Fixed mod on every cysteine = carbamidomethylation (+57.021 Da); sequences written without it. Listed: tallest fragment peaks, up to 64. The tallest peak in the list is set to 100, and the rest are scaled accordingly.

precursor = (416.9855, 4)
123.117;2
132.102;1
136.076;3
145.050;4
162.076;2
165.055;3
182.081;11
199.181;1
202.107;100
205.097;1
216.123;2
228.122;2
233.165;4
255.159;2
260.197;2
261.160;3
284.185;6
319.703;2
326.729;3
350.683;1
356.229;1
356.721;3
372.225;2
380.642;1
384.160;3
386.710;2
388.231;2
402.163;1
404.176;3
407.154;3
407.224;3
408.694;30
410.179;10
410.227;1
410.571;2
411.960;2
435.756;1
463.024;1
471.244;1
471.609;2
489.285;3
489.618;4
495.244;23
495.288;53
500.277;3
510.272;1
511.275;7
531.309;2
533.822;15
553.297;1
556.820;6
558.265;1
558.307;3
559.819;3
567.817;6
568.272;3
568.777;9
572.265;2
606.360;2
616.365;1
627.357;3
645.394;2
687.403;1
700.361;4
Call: KATAGKELAEIKATAY (highly likely, 85%) / anything else (less likely, 15%)
Mods: none; Mass error: -1.0 ppm; Matched intensity: 21%; Protein match: 60S ribosomal protein L13 (CHLRE_14g630100v5, A8IUV7); Location: 174-189; Taxon: Chlamydomonas reinhardtii
Fragment matches: 182.08 -> y1, 553.30 -> y5, 372.23 -> b4, 435.76 -> b9^2, 500.28 -> b10^2, 556.82 -> b11^2, 471.61 -> b14^3, 495.29 -> b15^3, 136.08 -> imm(Y)

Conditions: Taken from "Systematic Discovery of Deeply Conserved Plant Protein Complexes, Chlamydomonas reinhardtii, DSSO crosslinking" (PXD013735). The sample was obtained from Chlamydomonas reinhardtii. Recorded for this sample: run type: fraction series; strain: UTEX 90; material: whole-cell native extract; treatment: DSSO crosslinking (0.5 mM, 1 hour); extract: size exclusion chromatography fraction of native extract; fraction: SEC fraction 14. Digest: chymotrypsin. MS2 spectra: CID, acquired on Orbitrap Fusion Lumos.